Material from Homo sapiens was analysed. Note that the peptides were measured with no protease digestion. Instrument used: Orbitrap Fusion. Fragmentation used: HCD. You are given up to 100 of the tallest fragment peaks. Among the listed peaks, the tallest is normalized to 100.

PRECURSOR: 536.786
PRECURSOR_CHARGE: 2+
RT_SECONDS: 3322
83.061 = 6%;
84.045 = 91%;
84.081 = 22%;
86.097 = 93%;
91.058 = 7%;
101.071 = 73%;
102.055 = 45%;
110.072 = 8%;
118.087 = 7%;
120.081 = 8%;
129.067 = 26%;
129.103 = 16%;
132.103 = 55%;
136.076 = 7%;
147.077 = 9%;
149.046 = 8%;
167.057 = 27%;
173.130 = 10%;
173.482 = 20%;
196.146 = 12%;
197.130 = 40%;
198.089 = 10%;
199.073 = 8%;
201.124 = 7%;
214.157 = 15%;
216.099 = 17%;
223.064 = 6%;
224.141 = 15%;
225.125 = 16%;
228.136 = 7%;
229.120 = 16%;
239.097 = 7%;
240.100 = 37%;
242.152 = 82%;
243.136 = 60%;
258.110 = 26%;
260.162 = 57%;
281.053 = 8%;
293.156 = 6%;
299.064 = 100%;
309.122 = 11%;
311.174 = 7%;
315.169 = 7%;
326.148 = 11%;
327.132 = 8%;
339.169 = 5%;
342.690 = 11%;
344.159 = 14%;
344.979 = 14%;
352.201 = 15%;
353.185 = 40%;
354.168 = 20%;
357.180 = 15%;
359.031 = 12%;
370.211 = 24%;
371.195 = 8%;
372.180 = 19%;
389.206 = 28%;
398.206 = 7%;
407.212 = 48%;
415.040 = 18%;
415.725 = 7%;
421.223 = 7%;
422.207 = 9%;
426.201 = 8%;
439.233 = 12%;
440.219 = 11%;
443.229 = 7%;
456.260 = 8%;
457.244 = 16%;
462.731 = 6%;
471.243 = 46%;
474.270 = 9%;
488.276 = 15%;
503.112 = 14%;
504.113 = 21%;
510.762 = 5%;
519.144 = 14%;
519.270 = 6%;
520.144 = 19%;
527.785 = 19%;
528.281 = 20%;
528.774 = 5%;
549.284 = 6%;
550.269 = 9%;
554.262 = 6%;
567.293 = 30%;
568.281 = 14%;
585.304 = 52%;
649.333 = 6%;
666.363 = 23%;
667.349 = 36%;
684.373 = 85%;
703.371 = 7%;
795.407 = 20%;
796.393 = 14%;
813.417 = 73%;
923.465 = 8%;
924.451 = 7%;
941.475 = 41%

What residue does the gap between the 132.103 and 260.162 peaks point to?
Observed difference: 128.059. Matching residue: glutamine (Q). Residue mass: 128.059.

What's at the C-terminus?
Leucine or isoleucine (L/I).

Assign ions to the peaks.
132.103 -> y1 +L | 260.162 -> y2 +Q | 389.206 -> y3 +E | 488.276 -> y4 +V | 703.371 -> y6 +SQ | 242.152 -> b2 +QL | 370.211 -> b3 +Q | 457.244 -> b4 +S | 585.304 -> b5 +Q | 684.373 -> b6 +V | 813.417 -> b7 +E | 941.475 -> b8 +Q | 243.136 -> y2-NH3 | 371.195 -> y3-H2O | 372.180 -> y3-NH3 | 224.141 -> b2-H2O | 225.125 -> b2-NH3 | 352.201 -> b3-H2O | 353.185 -> b3-NH3 | 439.233 -> b4-H2O | 440.219 -> b4-NH3 | 567.293 -> b5-H2O | 568.281 -> b5-NH3 | 666.363 -> b6-H2O | 667.349 -> b6-NH3 | 795.407 -> b7-H2O | 796.393 -> b7-NH3 | 923.465 -> b8-H2O | 924.451 -> b8-NH3 | 101.071 -> a1 | 214.157 -> a2 | 527.785 -> p-H2O^2 | 528.281 -> p-NH3^2 | 198.089 -> int(QS-H2O) | 201.124 -> int(VE-CO) | 216.099 -> int(QS) | 228.136 -> int(QV) | 229.120 -> int(VE) | 240.100 -> int(EQ-H2O) | 258.110 -> int(EQ) | 315.169 -> int(SQV) | 326.148 -> int(QSQ-H2O) | 339.169 -> int(QVE-H2O) | 344.159 -> int(QSQ) | 357.180 -> int(QVE) | 443.229 -> int(QSQV) | 84.045 -> imm E-H2O | 86.097 -> imm L/I | 102.055 -> imm E

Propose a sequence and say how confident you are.
QLQSQVEQL
Conf.: secure

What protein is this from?
Transcription factor MafA (MAFA, Q8NHW3), residues 288 to 296.